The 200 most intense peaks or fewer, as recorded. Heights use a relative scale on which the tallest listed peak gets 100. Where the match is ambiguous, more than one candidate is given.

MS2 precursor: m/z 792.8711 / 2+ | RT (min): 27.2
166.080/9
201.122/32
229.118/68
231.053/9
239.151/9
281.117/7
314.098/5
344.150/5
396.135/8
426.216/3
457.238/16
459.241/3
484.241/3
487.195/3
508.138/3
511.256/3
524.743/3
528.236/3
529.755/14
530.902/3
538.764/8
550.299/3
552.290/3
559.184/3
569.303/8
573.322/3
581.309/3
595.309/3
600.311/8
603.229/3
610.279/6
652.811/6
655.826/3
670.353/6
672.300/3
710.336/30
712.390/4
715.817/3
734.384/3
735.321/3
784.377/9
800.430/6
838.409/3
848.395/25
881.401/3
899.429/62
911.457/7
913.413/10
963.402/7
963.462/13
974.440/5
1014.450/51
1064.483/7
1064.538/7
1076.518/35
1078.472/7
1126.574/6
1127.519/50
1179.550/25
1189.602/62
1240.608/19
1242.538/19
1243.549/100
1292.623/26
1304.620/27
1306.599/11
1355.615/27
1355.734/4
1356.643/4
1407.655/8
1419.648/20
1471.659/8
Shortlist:
* LDIDNTRM(+15.99)TLDDF (highly likely)
Modifications: oxidation on M8 | Molecular formula: C66H105N17O26S | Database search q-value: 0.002 | Protein match: Keratin, type I cytoskeletal 9 (KRT9, P35527) | Location: 227-239 | Species: Homo sapiens | Precursor neutral mass: 1583.728 Da | Residues the ladder does not order: R7-M8
Peaks accounted for: 166.080 is y1; 201.122 is a2; 229.118 is b2; 281.117 is y2; 344.150 is internal DID; 396.135 is y3; 457.238 is b4; 529.755 is b9-18^2+; 538.764 is b9^2+; 595.309 is b10^2+; 610.279 is y5; 652.811 is b11^2+; 672.300 is b6; 710.336 is b12^2+; 784.377 is parent-17^2+; 911.457 is b8-64; 913.413 is y7; 1014.450 is y8; 1076.518 is b9; 1179.550 is y10-64; 1189.602 is b10; 1243.549 is y10; 1292.623 is y11-64; 1304.620 is b11; 1356.643 is y11; 1407.655 is y12-64; 1419.648 is b12; 1471.659 is y12

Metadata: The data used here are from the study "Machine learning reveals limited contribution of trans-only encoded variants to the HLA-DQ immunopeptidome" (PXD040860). Organism of origin: Homo sapiens. Recorded for this sample: run type: fraction series; strain: IHW09031; material: HLA-homozygous B lymphoblastoid cells; medium: RPMI with 15% fetal bovine serum and sodium pyruvate; extract: HLA-DQ-bound peptides (SPVL3 antibody affinity eluate); fraction: RP-HPLC fraction 16. Undigested sample; no protease applied. Mass spectrometer: TripleTOF 5600.